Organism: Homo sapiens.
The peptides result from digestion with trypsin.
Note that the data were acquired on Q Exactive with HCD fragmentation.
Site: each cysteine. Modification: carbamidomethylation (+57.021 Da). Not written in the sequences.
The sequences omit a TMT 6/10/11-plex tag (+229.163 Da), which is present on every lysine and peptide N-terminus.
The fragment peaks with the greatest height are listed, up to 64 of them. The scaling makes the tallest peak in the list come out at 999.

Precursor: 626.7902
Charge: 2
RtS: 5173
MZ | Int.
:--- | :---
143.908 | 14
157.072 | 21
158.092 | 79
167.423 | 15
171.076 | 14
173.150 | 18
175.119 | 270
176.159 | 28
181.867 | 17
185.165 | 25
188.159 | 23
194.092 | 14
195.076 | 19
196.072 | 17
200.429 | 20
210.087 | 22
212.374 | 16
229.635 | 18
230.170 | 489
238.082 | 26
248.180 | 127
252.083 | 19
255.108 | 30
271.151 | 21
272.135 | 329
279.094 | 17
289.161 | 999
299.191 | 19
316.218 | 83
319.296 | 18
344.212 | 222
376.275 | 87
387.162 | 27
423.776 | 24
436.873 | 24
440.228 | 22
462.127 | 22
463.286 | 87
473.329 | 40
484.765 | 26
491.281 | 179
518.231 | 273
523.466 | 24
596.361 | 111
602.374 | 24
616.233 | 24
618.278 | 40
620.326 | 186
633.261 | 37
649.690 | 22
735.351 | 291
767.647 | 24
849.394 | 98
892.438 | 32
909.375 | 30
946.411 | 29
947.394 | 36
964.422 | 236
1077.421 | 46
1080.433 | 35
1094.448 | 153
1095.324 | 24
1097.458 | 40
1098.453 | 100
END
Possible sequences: {"NFEDNDNR": 0.99}
Formula: C48[13C]4H78N15[15N]O20 | Theoretical neutral mass: 1251.5683 Da | Error: -1.9 ppm | Matched intensity: 74% | Cleavages seen: 7 of 7 | From protein: Carbonic anhydrase 1 (CA1, P00915) | Taxon: Homo sapiens | Termini: one end was not made by the enzyme | Stretches of unproven order: none
Peaks accounted for: 158.092 -> y1-17, 175.119 -> y1, 230.170 -> intact tag, 271.151 -> y2-18, 272.135 -> y2-17, 289.161 -> y2, 316.218 -> a1, 344.212 -> b1, 387.162 -> y3-17, 463.286 -> a2, 491.281 -> b2, 518.231 -> y4, 616.233 -> y5-17, 618.278 -> parent-17(2+), 620.326 -> b3, 633.261 -> y5, 735.351 -> b4, 849.394 -> b5, 909.375 -> y7, 946.411 -> b6-18, 947.394 -> b6-17, 964.422 -> b6